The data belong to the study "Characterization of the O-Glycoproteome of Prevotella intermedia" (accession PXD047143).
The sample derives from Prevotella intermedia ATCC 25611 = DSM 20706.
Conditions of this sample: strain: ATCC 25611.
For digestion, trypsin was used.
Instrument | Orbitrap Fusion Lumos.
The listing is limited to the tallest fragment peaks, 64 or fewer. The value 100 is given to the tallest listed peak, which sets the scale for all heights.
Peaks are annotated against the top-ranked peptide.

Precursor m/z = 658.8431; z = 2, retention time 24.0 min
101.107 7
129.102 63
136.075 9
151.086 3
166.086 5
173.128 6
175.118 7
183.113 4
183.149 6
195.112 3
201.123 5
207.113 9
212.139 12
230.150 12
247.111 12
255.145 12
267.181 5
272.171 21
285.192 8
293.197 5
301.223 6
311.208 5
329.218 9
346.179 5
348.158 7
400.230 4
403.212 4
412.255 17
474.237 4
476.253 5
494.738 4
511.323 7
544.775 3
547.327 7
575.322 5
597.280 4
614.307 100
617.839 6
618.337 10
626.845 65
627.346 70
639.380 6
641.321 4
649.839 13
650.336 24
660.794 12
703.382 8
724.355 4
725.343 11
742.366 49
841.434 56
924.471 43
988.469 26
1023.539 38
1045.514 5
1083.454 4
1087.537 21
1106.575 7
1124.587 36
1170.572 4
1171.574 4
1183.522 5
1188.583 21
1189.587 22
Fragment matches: a1 at 101.107, int(TV-CO) at 173.128, y1 at 175.118, int(TV-H2O) at 183.113, int(TV) at 201.123, b2-H2O at 212.139, b2 at 230.150, int(VM[Oxidation]) at 247.111, y2-NH3 at 255.145, y2 at 272.171, a3 at 301.223, b3-H2O at 311.208, b3 at 329.218, int(VM[Oxidation]V) at 346.179, int(TVM[Oxidation]) at 348.158, y3 at 403.212, b4-CH4SO at 412.255, int(VM[Oxidation]VQ) at 474.237, b4 at 476.253, y8 2+ at 494.738, b5-CH4SO at 511.323, a5 at 547.327, b5 at 575.322, y5-NH3 at 597.280, y5 at 614.307, precursor-CH4SO 2+ at 626.845, precursor-CH4SO 2+ 13C at 627.346, b6-CH4SO at 639.380, precursor-H2O 2+ at 649.839, precursor-NH3 2+ at 650.336, b6 at 703.382, y6-NH3 at 725.343, y6 at 742.366, y7 at 841.434, y8-CH4SO at 924.471, y8 at 988.469, y9-CH4SO at 1023.539, b9 at 1045.514, y9 at 1087.537, y10-CH4SO at 1124.587, y10-H2O at 1170.572, y10-H2O 13C at 1171.574, y10 at 1188.583, y10 13C at 1189.587
Call: KTVM[Oxidation]VQPNMPR (99%)
Modifications: oxidation on M4
Chemical formula: C55H97N17O16S2
Calculated monoisotopic mass: 1315.6741 Da
Precursor mass error: -1.8 ppm
Explained intensity: 82%